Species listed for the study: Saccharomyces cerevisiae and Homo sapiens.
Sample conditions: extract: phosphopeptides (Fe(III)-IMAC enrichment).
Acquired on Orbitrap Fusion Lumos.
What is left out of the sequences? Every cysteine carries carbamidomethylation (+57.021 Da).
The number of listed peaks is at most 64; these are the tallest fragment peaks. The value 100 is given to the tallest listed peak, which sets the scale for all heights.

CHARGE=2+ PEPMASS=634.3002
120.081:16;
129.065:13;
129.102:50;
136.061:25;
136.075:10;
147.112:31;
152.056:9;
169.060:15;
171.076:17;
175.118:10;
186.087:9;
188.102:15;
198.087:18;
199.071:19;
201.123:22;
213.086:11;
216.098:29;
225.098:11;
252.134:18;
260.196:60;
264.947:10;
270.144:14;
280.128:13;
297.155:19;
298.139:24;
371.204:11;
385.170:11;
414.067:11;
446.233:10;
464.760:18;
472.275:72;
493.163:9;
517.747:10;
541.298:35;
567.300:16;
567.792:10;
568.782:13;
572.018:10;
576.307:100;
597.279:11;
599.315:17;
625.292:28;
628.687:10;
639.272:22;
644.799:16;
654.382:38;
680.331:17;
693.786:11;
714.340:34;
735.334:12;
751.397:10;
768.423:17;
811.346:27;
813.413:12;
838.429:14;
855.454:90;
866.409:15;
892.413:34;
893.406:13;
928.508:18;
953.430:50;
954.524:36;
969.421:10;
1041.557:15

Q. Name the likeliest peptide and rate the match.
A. QSVSNLS(+79.97)PDLK
Posterior probability: 0.99

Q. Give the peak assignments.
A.
* 129.102 = y1-H2O+
* 147.112 = y1+
* 188.102 = a2+
* 198.087 = b2-H2O+
* 199.071 = b2-NH3+
* 213.086 = int PD
* 216.098 = b2+
* 260.196 = y2+
* 297.155 = b3-H2O+
* 298.139 = b3-NH3+
* 385.170 = b4-NH3+
* 472.275 = y4+
* 493.163 = int LS(+79.97)PD
* 517.747 = y9-H2O++
* 541.298 = y5-H3PO4+
* 625.292 = parent-H2O++
* 639.272 = y5+
* 654.382 = y6-H3PO4+
* 735.334 = y6-NH3+
* 768.423 = y7-H3PO4+
* 855.454 = y8-H3PO4+
* 953.430 = y8+
* 954.524 = y9-H3PO4+
* 1041.557 = y10-H3PO4+

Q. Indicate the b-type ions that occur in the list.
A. b2.